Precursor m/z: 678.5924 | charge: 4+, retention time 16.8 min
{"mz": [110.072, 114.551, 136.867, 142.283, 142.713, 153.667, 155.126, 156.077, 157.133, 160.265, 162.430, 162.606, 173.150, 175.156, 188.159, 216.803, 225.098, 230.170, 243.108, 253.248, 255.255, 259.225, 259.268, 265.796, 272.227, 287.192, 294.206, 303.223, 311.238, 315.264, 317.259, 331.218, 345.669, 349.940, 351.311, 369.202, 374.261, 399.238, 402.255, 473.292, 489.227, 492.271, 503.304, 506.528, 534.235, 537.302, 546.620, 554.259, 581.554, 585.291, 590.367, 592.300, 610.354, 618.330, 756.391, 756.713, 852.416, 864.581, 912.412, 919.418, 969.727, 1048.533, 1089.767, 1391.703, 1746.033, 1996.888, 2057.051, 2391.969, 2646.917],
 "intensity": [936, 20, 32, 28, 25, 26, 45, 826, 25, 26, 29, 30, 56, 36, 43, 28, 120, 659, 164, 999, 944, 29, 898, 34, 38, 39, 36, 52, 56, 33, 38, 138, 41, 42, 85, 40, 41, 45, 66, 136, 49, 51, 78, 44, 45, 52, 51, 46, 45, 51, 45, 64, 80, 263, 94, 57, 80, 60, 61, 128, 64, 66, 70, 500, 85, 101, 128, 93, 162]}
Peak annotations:
- y1 +H, 156.077
- y2 +S, 243.108
- y8++, 592.300
- b1 +[TMT6plex]-T, 331.218
- b2 +A, 402.255
- b3 +T, 503.304
- b4 +D, 618.330
- b7 +GED, 919.418
- b9 +K[TMT6plex]D, 1391.703
- b14+++, 756.391
- y2-H2O, 225.098
- a1, 303.223
- a2, 374.261
- int K[TMT6plex]DH, 610.354
- immonium H, 110.072
- whole tag, 230.170
Leading candidate: [TMT6plex]-TATDGEDK[TMT6plex]DHHK[TMT6plex]DETTSH [high]
PTMs: a TMT 6/10/11-plex tag on the N-terminus, a TMT 6/10/11-plex tag on K8 and a TMT 6/10/11-plex tag on K12
Chemical formula: C104[13C]12H182N29[15N]3O42
Monoisotopic mass: 2710.3403 Da
Explained intensity: 43%
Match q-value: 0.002
Order not shown by the fragments: G5-D7, K8-D9, H11-E14

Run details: The biological material was derived from Lathyrus oleraceus subsp. oleraceus. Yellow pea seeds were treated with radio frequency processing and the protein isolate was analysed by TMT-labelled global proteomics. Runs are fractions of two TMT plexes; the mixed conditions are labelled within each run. Sample conditions: material: seed protein isolate. Digestion: trypsin. The mass spectrometer used for acquisition was Q Exactive.